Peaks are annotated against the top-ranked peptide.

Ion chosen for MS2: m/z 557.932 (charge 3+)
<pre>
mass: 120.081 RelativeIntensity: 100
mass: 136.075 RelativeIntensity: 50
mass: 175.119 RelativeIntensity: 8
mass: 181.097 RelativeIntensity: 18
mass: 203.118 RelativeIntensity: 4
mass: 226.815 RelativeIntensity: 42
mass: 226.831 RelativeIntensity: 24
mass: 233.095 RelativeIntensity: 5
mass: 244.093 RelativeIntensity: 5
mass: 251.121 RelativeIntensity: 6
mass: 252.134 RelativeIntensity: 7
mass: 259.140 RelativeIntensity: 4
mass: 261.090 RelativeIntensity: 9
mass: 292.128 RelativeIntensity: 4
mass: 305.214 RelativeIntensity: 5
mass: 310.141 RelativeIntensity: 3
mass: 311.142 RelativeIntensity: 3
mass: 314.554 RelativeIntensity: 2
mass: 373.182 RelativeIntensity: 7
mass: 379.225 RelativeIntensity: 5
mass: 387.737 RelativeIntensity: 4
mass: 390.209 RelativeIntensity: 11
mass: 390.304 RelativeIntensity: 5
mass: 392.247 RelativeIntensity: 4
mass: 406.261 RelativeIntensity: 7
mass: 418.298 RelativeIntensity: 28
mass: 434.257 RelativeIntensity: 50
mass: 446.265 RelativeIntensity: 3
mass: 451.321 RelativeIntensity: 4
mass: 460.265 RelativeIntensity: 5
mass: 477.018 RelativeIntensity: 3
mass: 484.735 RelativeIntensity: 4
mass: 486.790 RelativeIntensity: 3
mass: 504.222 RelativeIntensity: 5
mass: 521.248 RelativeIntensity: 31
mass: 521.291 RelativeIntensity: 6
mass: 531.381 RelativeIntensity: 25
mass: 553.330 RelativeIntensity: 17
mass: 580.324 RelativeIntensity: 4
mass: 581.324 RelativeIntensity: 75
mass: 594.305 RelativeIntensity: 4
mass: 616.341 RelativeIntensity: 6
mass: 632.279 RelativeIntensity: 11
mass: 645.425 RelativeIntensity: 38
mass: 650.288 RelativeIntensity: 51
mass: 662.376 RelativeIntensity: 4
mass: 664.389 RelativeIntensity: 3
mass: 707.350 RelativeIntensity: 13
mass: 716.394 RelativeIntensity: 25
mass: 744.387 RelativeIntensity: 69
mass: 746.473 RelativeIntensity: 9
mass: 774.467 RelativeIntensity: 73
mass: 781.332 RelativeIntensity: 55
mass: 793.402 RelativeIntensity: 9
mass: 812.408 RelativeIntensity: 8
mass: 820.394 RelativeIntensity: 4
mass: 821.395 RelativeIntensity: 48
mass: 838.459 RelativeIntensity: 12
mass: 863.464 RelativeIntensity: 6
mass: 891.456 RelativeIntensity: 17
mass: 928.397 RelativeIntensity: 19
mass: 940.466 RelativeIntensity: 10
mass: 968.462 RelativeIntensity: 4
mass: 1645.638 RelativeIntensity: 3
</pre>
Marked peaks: 120.081 (F immonium); 136.075 (Y immonium); 175.119 (y1); 233.095 (int ME-CO); 259.140 (y2-NH3); 261.090 (int ME); 305.214 (whole tag); 310.141 (y7^3+); 373.182 (y3-NH3); 390.209 (y3); 406.261 (a1); 434.257 (b1); 504.222 (y4-NH3); 521.248 (y4); 553.330 (a2); 581.324 (b2); 632.279 (y5-H2O); 650.288 (y5); 716.394 (a3); 744.387 (b3); 781.332 (y6); 863.464 (a4); 891.456 (b4); 928.397 (y7)
Peptide call: (tmtpro)-EFYFMEMNTR [0.99]
Monoisotopic mass: 1670.7757 Da | Explained intensity: 58% | Backbone bonds with an ion: 8 of 9 | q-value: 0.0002 | Protein match: Pyruvate carboxylase (Bd3861, Q6MGR3) | Position in protein: 286-295 | Protein's organism: Bdellovibrio bacteriovorus | Stretches of unproven order: N8-T9

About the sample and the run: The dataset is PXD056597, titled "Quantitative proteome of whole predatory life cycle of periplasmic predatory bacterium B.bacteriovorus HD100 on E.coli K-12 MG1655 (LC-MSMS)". The sample was taken from Bdellovibrio bacteriovorus HD100. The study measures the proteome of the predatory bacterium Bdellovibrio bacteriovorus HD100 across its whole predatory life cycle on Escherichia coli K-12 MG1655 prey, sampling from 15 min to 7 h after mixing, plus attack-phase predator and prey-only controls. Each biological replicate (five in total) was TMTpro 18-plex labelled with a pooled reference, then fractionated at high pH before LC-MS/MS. Sample conditions: strain: HD100 and K-12 MG1655; material: cell pellet; genotype: wild type; medium: Ca/HEPES buffer. Peptides were produced with trypsin as the protease. Spectra from Orbitrap Fusion Lumos.